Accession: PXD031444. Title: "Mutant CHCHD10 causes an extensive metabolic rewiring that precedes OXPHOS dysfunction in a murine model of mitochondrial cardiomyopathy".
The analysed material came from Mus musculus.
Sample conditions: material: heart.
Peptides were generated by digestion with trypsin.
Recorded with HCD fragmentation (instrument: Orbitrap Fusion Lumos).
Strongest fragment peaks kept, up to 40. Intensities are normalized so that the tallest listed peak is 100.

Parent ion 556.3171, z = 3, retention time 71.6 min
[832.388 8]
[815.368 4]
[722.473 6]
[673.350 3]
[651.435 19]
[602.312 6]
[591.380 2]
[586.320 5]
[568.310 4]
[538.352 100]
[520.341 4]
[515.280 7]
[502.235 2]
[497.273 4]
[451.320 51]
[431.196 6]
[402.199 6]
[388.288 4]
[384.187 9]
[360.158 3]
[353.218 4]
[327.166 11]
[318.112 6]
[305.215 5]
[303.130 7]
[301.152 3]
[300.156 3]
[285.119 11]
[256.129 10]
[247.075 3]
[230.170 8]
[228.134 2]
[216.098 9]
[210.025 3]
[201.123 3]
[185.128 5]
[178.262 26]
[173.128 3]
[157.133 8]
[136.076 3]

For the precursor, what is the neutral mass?
1665.929 Da; that is (m/z − 1.00728) times 3.

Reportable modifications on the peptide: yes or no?
Yes, record a TMTpro tag on K13.

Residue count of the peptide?
13 residues long.

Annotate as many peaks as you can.
mz,ion
451.320,y1
538.352,y2
651.435,y3
722.473,y4
216.098,b2
303.130,b3
402.199,b4
515.280,b5
586.320,b6
832.388,b8
520.341,y2-H2O
285.119,b3-H2O
384.187,b4-H2O
497.273,b5-H2O
568.310,b6-H2O
815.368,b8-NH3
157.133,int. IA-CO
173.128,int. IS-CO
185.128,int. IA
201.123,int. IS
247.075,int. MD
300.156,int. DLA
301.152,int. NSV
318.112,int. AMD
360.158,int. MDL
431.196,int. IAMD
305.215,cleaved tag

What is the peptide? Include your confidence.
TNSVIAMDLAISK[+304.2071]
Certainty: confident
Runners-up: none found

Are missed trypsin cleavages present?
No.

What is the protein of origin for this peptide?
Nidogen-1 (Nid1, P10493), residues 1168 to 1180.

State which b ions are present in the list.
b2, b3, b4, b5, b6 and b8.

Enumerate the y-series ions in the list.
y1, y2, y3 and y4.